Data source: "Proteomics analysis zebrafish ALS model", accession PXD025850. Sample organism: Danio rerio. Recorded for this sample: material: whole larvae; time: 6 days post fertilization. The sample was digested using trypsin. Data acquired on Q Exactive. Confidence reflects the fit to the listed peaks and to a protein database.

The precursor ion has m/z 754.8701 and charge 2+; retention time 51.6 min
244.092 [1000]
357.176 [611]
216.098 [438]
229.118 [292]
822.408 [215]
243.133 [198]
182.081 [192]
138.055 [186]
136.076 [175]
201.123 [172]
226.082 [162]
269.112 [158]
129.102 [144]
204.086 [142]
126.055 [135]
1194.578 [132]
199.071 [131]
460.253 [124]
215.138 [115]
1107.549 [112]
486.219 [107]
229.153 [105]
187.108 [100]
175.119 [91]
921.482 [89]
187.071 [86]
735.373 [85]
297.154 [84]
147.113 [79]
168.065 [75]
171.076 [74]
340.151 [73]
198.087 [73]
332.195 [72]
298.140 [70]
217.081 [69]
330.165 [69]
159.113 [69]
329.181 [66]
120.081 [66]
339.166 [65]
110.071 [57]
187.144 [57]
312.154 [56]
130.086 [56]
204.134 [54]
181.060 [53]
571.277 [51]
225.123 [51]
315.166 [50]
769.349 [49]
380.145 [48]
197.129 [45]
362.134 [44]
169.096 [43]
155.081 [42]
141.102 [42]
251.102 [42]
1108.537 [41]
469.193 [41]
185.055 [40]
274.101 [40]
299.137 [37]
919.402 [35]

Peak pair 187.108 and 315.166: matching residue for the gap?
The gap equals 128.058 and corresponds to glutamine (Q), which has a residue mass of 128.059.

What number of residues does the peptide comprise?
15 residues in total.

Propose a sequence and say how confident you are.
1. VSQSGEVSFQGANAK, 0.99

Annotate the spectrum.
822.408 → y8
201.123 → y2-NH3
129.102 → y1-H2O
1194.578 → y12
460.253 → y5
1107.549 → y11
187.108 → b2
921.482 → y9
735.373 → y7
297.154 → b3-H2O
147.113 → y1
332.195 → y3
298.140 → b3-NH3
159.113 → a2
120.081 → Imm-F
130.086 → y1-NH3
571.277 → y6-NH3
315.166 → b3
169.096 → b2-H2O
274.101 → SGE internal

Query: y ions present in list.
y1, y3, y5, y7, y8, y9, y11 and y12.

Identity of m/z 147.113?
The identity of the m/z 147.113 peak is y1: the last residue (K), charge 1+.